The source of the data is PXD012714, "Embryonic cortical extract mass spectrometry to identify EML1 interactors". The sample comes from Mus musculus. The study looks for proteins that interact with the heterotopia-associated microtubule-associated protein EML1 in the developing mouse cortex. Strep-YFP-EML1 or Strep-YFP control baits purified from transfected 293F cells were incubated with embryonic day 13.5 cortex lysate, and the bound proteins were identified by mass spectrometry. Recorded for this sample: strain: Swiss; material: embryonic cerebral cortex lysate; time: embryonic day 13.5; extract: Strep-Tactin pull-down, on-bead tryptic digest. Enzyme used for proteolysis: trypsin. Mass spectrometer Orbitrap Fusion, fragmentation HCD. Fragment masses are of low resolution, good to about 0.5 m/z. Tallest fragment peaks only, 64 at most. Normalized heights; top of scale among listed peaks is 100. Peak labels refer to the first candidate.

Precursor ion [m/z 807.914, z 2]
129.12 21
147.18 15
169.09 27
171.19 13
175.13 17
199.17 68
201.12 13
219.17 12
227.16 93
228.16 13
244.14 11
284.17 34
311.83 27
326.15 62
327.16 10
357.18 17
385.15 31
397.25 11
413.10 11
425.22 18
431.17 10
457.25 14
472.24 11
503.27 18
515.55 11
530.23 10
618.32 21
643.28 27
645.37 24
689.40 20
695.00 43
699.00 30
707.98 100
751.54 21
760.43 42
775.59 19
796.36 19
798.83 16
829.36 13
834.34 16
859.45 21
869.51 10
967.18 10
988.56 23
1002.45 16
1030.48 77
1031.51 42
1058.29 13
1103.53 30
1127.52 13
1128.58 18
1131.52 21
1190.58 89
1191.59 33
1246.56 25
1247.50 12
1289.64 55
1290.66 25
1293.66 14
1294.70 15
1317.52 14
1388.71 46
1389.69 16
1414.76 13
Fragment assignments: {"y1 +K": 147.18, "y3 +PL": 357.18, "y6 +SSS": 618.32, "y8 +SE": 834.34, "y10 +PV": 1030.48, "y11 +T": 1131.52, "y12 +D": 1246.56, "y13 +A": 1317.52, "y14 +P": 1414.76, "y14^2+": 707.98, "y15^2+ +S": 751.54, "b2 +IS": 201.12, "y1-H2O": 129.12, "prec-H2O^2+": 798.83, "y10 13C": 1031.51, "y12 13C": 1247.50}
Hits:
* ISPADTPVSESSSPLK (confidence 0.99)
Mods: none
Molecular formula: C69H115N17O27
Calculated monoisotopic mass: 1613.8148 Da
Explained intensity: 27%
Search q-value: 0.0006
Source protein: T-box brain protein 1 (Tbr1, Q64336)
Neutral mass: 1613.813 Da